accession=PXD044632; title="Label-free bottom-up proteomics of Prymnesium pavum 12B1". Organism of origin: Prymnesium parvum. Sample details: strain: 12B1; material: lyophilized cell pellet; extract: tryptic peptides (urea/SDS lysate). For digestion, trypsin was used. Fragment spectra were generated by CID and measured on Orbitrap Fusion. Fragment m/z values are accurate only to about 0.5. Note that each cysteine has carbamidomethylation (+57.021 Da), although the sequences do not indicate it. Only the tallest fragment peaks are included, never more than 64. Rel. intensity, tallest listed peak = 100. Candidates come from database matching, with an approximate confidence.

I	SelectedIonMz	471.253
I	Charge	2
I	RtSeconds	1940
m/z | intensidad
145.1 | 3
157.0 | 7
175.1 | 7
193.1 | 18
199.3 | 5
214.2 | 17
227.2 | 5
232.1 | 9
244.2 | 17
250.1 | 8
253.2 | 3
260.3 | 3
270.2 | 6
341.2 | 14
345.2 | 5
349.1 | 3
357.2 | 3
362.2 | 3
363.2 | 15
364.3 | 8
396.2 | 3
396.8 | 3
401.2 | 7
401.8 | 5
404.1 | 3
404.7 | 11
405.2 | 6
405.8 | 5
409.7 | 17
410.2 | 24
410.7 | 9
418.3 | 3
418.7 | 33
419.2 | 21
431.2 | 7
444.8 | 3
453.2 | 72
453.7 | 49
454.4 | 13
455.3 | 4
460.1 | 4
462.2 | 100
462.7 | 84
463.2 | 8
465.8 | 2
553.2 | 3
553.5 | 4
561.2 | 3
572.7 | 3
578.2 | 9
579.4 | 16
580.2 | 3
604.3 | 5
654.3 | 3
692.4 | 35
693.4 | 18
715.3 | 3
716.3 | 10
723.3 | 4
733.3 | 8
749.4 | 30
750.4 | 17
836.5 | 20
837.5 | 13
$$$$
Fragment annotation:
y_2-H2O: 175.1
y_2: 193.1
a_2: 199.3
b_2: 227.2
y_3-H2O: 232.1
y_3: 250.1
y_4-H2O: 345.2
y_4: 363.2
b_3: 364.3
b_8^2: 418.7
precursor-H2O^2: 462.2
y_6: 578.2
b_5: 579.4
b_5 iso1: 580.2
b_6: 692.4
b_6 iso1: 693.4
y_7: 715.3
b_7: 749.4
b_7 iso1: 750.4
b_8: 836.5
b_8 iso1: 837.5
Peptide: LLHSQLGSS
How sure: 0.99
Competing matches: none close
PTMs: none | Calculated mass: 940.4978 Da | Matched intensity: 44% | Bonds covered: 6 of 8 | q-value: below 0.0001 | Organism: Prymnesium parvum